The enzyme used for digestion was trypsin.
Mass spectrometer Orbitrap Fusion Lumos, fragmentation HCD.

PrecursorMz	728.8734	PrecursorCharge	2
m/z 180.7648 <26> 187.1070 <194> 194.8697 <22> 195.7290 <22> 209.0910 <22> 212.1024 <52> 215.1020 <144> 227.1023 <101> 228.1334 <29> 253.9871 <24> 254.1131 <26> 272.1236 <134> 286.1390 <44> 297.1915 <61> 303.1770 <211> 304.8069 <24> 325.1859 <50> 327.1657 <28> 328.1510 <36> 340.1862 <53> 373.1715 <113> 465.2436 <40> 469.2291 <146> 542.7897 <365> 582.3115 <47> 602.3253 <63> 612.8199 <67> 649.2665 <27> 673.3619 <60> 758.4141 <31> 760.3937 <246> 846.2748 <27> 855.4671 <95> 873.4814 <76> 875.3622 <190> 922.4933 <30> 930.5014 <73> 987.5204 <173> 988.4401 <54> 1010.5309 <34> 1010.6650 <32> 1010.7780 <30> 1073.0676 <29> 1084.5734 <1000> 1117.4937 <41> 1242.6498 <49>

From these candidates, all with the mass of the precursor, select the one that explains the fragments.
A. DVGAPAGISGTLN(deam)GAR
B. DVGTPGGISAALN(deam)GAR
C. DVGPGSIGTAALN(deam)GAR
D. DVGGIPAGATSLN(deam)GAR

B
A count of matched b and y ions gives 4 for A, 13 for B, 6 for C and 4 for D.

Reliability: 0.98
Explained peaks:
y3	303.1770
y6	602.3253
y7	673.3619
y8	760.3937
y9	873.4814
y10	930.5014
y11	987.5204
y12	1084.5734
y12 2+	542.7897
y14	1242.6498
b2	215.1020
b3	272.1236
b4	373.1715
y9-H2O	855.4671
y14-H2O 2+	612.8199
b3-H2O	254.1131
a2	187.1070
int. PGG	212.1024
int. GGI	228.1334
int. LN(deam)G	286.1390
int. PGGI	325.1859